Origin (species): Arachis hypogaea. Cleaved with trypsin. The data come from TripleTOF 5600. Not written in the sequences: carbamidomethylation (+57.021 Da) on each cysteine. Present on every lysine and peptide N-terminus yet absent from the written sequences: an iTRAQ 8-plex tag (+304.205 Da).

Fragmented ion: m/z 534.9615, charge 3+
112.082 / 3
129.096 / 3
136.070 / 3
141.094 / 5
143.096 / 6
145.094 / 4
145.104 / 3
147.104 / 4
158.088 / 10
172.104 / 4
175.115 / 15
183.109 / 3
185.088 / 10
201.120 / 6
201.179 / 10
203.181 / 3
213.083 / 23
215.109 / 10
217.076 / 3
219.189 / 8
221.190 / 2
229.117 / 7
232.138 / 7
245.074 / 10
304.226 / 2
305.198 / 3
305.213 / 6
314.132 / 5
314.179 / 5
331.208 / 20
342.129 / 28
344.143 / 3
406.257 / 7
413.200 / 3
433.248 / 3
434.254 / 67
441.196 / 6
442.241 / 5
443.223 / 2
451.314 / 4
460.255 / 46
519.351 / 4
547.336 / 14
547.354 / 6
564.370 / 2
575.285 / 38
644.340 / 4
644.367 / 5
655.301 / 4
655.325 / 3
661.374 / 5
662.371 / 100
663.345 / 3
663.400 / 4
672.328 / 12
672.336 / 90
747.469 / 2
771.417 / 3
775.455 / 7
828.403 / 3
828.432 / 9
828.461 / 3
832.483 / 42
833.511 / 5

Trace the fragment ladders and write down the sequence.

The precursor ion (m/z 534.9615, charge 3+) has a neutral mass of 1601.863 Da.

y ladder, read from the C-terminal end, beginning with water plus a proton (19.018):
y2 232.138: +213.120 = maybe G + R, or N + V; order not shown
y3 331.208: +99.070 = V
y4 460.255: +129.047 = E
y5 575.285: +115.030 = D
y6 672.328: +97.043 = P
y ion 828.432: +156.104 = maybe R, or G + V; order not shown
Between the last y ion and the whole peptide (MH+): 774.44 = residues not identified by this step

The b ladder begins at 1.007 (a proton) and is read from the N-terminus:
b1 434.254: +433.247 = E with the terminal +304.21
b2 547.336: +113.082 = L/I
b3 662.371: +115.035 = D
b4 775.455: +113.084 = L/I
b5 832.483: +57.028 = G

From b 832.483, y 672.328 and the neutral mass: 99.07 = V

The steps fix ELDLGVPDEV[213.120], where a mass stands for residues that they leave open. Leu and Ile weigh the same, so both are written L.

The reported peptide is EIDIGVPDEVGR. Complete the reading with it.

213.120: GR, 213.123 by calculation
Calculated mass 1601.857 Da; observed 1601.863 Da.

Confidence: firm
Matched peaks:
232.138 y_2
305.213 whole tag
314.179 y_3-NH3
331.208 y_3
342.129 int PDE
406.257 a_1
434.254 b_1
442.241 y_4-H2O
443.223 y_4-NH3
460.255 y_4
519.351 a_2
547.336 b_2
575.285 y_5
644.367 b_3-H2O
655.301 y_6-NH3
662.371 b_3
672.328 y_6
771.417 y_7
775.455 b_4
828.432 y_8
832.483 b_5